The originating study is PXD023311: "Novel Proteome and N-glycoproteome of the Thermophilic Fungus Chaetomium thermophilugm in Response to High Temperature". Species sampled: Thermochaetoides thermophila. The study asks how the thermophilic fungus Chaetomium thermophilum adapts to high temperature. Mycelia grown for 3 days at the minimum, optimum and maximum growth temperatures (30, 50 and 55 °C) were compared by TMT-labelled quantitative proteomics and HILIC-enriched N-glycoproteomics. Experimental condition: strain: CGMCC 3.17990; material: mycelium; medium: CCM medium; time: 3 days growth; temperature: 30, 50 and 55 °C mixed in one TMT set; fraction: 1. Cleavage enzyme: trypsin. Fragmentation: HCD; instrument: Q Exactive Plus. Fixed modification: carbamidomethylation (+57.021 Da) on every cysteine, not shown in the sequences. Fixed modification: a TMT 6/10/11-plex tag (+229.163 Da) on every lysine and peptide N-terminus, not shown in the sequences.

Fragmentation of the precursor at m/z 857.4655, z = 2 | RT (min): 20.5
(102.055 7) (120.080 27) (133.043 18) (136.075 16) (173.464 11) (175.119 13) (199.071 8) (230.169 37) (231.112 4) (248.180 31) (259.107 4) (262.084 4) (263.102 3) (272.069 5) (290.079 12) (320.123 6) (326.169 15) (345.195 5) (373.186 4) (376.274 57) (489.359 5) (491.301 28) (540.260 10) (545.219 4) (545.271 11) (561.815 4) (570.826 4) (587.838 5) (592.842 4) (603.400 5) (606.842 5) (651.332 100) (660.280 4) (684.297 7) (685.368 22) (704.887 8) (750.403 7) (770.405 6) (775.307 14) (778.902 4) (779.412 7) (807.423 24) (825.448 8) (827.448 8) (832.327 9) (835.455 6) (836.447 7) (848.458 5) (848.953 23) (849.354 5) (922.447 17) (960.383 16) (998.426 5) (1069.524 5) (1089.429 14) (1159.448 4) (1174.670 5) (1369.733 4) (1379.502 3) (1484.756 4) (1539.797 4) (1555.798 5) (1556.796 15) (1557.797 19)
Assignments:
175.119 → y1 +R
540.260 → y4 +AYM
1369.733 → y9
685.368 → y9^2+
345.195 → b1 +D
1174.670 → b6
587.838 → b6^2+
704.887 → b8^2+ +AY
1539.797 → b9 +M
770.405 → b9^2+
561.815 → y7-17^2+
848.458 → precursor-18^2+
848.953 → precursor-17^2+
102.055 → imm E
136.075 → imm Y
230.169 → cleaved tag
Putative peptide: DTEKLEAYMR (90%)
Calculated monoisotopic mass: 1712.9173 Da
Precursor mass error: -0.5 ppm
Source protein: O-methyltransferase C-terminal domain-containing protein (CTHT_0014040, G0S1L6)
Location: 97-106
Taxon: Chaetomium thermophilum
Measured neutral mass: 1712.916 Da